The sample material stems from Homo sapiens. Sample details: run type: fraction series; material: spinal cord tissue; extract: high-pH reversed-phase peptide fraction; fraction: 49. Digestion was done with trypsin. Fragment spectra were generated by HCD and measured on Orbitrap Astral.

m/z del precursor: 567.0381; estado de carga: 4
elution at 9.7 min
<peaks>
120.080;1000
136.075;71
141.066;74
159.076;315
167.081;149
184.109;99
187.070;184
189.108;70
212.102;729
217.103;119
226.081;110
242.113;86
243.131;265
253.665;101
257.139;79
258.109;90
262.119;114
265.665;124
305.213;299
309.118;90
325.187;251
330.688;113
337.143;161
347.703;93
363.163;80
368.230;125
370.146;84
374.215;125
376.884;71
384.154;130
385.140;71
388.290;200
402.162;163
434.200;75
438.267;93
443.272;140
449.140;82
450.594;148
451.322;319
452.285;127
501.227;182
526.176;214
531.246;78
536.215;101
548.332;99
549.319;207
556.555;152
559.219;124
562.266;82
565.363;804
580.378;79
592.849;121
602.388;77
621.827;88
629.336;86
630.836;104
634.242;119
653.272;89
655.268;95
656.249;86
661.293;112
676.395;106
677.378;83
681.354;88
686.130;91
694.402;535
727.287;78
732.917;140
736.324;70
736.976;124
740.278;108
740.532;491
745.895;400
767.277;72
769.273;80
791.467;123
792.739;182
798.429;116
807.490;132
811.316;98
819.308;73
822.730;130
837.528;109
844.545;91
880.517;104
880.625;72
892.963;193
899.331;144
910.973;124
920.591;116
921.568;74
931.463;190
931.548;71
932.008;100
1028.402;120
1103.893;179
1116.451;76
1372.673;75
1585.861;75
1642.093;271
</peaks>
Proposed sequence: DATNVGDEGGFAPNILENK[+304.2071]
Estimated confidence: fairly high
Modifications: a TMTpro tag on K19 | Chemical formula: C91[13C]7H154N24[15N]2O35 | Precursor mass error: -0.6 ppm | Matched intensity: 37% | Bond coverage: 8 of 18 | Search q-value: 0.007 | Protein match: Alpha-enolase (ENO1, P06733) | Position in protein: 203-221 | Species: Homo sapiens | Observed mass: 2264.123 Da
Interpreted peaks:
Imm-F 120.080
a2 159.076
b2 187.070
internal GGF 262.119
cleaved tag 305.213
internal PNI 325.187
y3(2+) 347.703
b4-H2O 384.154
b4-NH3 385.140
b4 402.162
y1 451.322
y5-NH3(2+) 452.285
b5 501.227
y2-NH3 548.332
y2 565.363
y8-H2O(2+) 592.849
b7-H2O 655.268
b7-NH3 656.249
y3-H2O 676.395
y3-NH3 677.378
internal PNILEN 681.354
y3 694.402
y4 807.490
b10-NH3 899.331
y5 920.591
b12-H2O 1116.451